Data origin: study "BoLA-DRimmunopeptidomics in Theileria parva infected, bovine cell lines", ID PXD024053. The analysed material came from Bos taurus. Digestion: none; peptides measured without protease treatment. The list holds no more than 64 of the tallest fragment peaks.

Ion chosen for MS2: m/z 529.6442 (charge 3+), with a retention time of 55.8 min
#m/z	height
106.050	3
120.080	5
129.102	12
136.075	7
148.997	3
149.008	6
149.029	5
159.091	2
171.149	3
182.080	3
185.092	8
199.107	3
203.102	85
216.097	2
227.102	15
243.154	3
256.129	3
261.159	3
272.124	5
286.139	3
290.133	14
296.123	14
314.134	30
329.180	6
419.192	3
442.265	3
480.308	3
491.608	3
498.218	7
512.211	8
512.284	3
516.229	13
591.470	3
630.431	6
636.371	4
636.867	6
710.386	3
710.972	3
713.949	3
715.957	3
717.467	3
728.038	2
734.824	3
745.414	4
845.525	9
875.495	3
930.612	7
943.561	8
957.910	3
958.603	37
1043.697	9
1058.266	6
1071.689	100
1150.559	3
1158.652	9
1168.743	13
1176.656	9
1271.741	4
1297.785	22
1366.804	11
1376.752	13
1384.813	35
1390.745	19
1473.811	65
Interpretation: KKLFISAGLLPESPS - 99%
Modifications: none
Backbone bonds with an ion: 10 of 14
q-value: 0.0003
Protein's organism: Bos taurus
Neutral mass: 1585.911 Da
Order not fixed by the main ion series: L3-I5, A7-G8
Labelled peaks: b10 (1071.69) | y2 (203.10) | b9 (958.60) | b13 (1384.81) | int. PES (314.13) | b12 (1297.79) | int. PE (227.10) | y3 (290.13) | int. PES-H2O (296.12) | y5 (516.23) | b11 (1168.74) | b2++ (129.10) | b13-H2O (1366.80) | b8 (845.53) | a10 (1043.70) | y2-H2O (185.09) | a9 (930.61) | y5-H2O (498.22) | b5 (630.43) | int. ISAG (329.18) | y3-H2O (272.12) | imm(F) (120.08) | int. PE-CO (199.11) | y1 (106.05) | int. LF (261.16) | b6 (717.47) | int. SAG (216.10)